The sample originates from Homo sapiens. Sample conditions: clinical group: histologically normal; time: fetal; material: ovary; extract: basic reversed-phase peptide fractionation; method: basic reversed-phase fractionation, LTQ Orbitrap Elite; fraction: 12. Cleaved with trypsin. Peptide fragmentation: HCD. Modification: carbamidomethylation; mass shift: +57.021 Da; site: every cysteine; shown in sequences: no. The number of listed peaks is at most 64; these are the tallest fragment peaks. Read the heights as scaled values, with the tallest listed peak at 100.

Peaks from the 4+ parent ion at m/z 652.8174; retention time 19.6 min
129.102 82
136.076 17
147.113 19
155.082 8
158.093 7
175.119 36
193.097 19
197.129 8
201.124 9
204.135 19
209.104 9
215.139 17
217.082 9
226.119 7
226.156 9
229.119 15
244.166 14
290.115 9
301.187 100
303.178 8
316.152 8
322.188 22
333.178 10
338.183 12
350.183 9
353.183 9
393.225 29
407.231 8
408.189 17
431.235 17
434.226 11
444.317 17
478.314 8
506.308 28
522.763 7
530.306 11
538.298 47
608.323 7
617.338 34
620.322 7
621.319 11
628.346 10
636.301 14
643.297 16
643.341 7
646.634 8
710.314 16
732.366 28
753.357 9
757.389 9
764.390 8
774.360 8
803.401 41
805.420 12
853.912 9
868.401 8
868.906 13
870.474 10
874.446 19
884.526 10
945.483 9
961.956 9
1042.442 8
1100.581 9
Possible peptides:
1) KVELSESEEDKGGKM(+15.99)AAADSVQQR: good
Mods: oxidation on M15
Molecular formula: C105H178N32O43S
Source protein: Serine/arginine repetitive matrix protein 1 (SRRM1, Q8IYB3)
Taxon: Homo sapiens
Interpreted peaks: y1-NH3 158.09, y1 175.12, internal M(+15.99)AA 290.12, y2 303.18, y3 431.24, y4 530.31, y5 617.34, y6 732.37, y7 803.40, y16++ 853.91, y8 874.45, y9 945.48, y18++ 961.96